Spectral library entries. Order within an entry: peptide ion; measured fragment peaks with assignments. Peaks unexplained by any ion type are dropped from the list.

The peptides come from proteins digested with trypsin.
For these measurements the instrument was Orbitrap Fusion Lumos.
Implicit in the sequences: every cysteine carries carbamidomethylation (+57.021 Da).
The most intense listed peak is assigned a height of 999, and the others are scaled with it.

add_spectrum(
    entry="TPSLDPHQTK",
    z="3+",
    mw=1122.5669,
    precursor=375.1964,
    Mz=[610.329, 513.276, 413.202, 235.119, 173.128, 266.124, 185.092, 359.191, 129.102, 171.113, 157.097, 201.123, 363.177, 592.314, 358.212, 110.071, 147.112, 199.107, 130.086, 268.125, 280.165, 286.136, 316.150, 207.124, 464.224, 495.265, 925.463, 167.081, 725.351, 298.176, 367.171, 248.137, 248.161, 230.113, 212.103, 116.070, 229.118, 496.245, 463.239],
    I=[999, 710, 385, 327, 296, 192, 180, 178, 155, 147, 131, 130, 129, 125, 122, 114, 112, 96, 94, 87, 77, 67, 59, 59, 58, 56, 52, 47, 38, 37, 37, 32, 32, 31, 26, 26, 23, 18, 16],
    annotation=["y5", "y4", "int PSLD", "int PH", "int SL-CO", "int HQ", "int PS", "y3-NH3", "y1-H2O", "a2", "int PS-CO", "int SL", "y6(2+)", "y5-H2O", "y3-H2O", "imm(H)", "y1", "b2", "y1-NH3", "b3-H2O", "int PSL-H2O", "b3", "int SLD", "int PH-CO", "int PHQT", "y4-H2O", "y8", "int PS-H2O", "y6", "int PSL", "int HQT", "y4-H2O(2+)", "y2", "int QT", "int QT-H2O", "y2-NH3(2+)", "int LD", "b5-H2O", "y8(2+)"]
)
Conf.: secure

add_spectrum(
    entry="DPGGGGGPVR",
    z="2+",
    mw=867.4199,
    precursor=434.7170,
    Mz=[656.346, 599.325, 185.092, 753.398, 542.304, 175.119, 485.282, 213.087, 252.097, 428.261, 270.107, 354.213, 371.239, 155.081, 158.092, 639.322, 195.076, 127.086, 212.103, 327.129, 525.279],
    I=[999, 397, 303, 244, 219, 216, 154, 116, 74, 68, 65, 50, 50, 47, 41, 39, 30, 25, 24, 20, 17],
    annotation=["y8", "y7", "a2", "y9", "y6", "y1", "y5", "b2", "b3-H2O", "y4", "b3", "y3-NH3", "y3", "int PG", "y1-NH3", "y8-NH3", "b2-H2O", "int PG-CO", "int PGG", "b4", "y6-NH3"]
)
Conf.: secure

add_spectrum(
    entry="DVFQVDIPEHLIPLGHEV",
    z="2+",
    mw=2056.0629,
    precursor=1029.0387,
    Mz=[651.344, 276.133, 1240.662, 120.081, 490.229, 590.329, 477.245, 534.266, 215.102, 187.107, 362.170, 441.207, 110.071, 343.158, 384.186, 764.429, 405.224, 1468.773, 633.331, 195.088, 1406.716, 364.161, 1293.647, 1014.568, 473.202, 324.130, 1180.557, 589.298, 267.108, 375.202, 101.070, 704.320, 167.092, 228.133, 1353.732, 229.117],
    I=[999, 671, 470, 369, 368, 342, 263, 261, 245, 240, 239, 192, 185, 182, 173, 169, 151, 108, 100, 100, 97, 96, 91, 80, 80, 78, 78, 76, 69, 62, 55, 49, 45, 44, 40, 39],
    annotation=["y6", "int FQ", "y11", "imm(F)", "b4", "int PEHLI", "int IPEH", "int PLGHE", "b2", "a2", "b3", "y4", "imm(H)", "int QVD", "y3", "y7", "int PLGH", "y13", "y6-H2O", "int GH", "b12", "int PEH", "b11", "y9", "b4-NH3", "int GHE", "b10", "b5", "int EH", "int VFQ", "imm(Q)", "b6", "int GH-CO", "int QV", "y12", "y2-H2O"]
)
Conf.: secure

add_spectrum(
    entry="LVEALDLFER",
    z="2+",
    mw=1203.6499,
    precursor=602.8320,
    Mz=[992.502, 185.164, 863.460, 679.339, 564.313, 792.423, 213.159, 974.491, 1091.571, 175.119, 451.229, 342.202, 229.118, 300.155, 413.238, 304.160, 201.122, 201.087, 434.203, 314.171, 173.092, 296.160, 429.196, 287.134, 385.242, 183.076],
    I=[999, 617, 377, 275, 254, 238, 234, 142, 96, 93, 87, 71, 56, 41, 35, 32, 28, 26, 25, 16, 15, 15, 15, 13, 11, 10],
    annotation=["y8", "a2", "y7", "y5", "y4", "y6", "b2", "y8-H2O", "y9", "y1", "y3", "b3", "int VE", "int VEA", "b4", "y2", "int VE-CO", "int EA", "y3-NH3", "int EAL", "int EA-CO", "int EAL-H2O", "int EALD", "y2-NH3", "a4", "int EA-H2O"]
)
Conf.: secure